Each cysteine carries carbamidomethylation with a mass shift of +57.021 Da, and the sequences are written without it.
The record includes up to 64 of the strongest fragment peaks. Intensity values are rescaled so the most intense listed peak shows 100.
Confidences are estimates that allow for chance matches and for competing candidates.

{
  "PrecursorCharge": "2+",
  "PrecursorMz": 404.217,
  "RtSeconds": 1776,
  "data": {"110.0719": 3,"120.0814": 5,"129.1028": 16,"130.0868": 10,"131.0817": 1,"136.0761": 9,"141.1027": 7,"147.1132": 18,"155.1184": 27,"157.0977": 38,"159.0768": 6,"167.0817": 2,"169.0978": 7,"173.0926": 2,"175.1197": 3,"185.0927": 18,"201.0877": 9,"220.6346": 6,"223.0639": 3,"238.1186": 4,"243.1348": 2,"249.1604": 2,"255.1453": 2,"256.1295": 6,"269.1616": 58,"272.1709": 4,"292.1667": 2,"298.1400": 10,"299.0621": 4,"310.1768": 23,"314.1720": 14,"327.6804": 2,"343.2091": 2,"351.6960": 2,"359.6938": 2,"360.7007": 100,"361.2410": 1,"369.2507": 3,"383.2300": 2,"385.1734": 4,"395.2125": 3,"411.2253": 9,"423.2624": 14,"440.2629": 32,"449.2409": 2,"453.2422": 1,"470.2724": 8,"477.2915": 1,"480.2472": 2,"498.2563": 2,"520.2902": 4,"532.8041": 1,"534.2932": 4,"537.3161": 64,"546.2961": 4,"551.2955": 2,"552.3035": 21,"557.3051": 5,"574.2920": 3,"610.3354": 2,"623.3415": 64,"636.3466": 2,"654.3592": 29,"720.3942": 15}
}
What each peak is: {"147.1132": "y(1)", "310.1768": "y(2)", "423.2624": "y(3)", "552.3035": "y(4)", "623.3415": "y(5)", "720.3942": "y(6)", "360.7007": "y(6)++", "185.0927": "b(2)", "256.1295": "b(3)", "385.1734": "b(4)", "498.2563": "b(5)", "129.1028": "y(1)-H2O", "130.0868": "y(1)-NH3", "292.1667": "y(2)-H2O", "534.2932": "y(4)-H2O", "351.6960": "y(6)-H2O++", "167.0817": "b(2)-H2O", "238.1186": "b(3)-H2O", "480.2472": "b(5)-H2O", "157.0977": "a(2)", "395.2125": "precursor-H2O++", "141.1027": "internal-PA-CO", "169.0978": "internal-PA", "173.0926": "internal-AE-CO", "201.0877": "internal-AE", "243.1348": "internal-EL", "298.1400": "internal-PAE", "314.1720": "internal-AEL", "411.2253": "internal-PAEL", "574.2920": "internal-PAELY", "136.0761": "immonium Y"}
Rank 1: SPAELYK
Confidence: 99%
Modified residues: none; Chemical formula: C37H58N8O12; Intensity explained: 60%; Bond coverage: 6 of 6; Source protein: Protocadherin alpha-C2 (PCDHAC2, Q9Y5I4); Residues: 752-758; Species: Homo sapiens; Residues the ladder does not order: none

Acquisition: The sample comes from Homo sapiens. enzyme=trypsin. These are HCD spectra.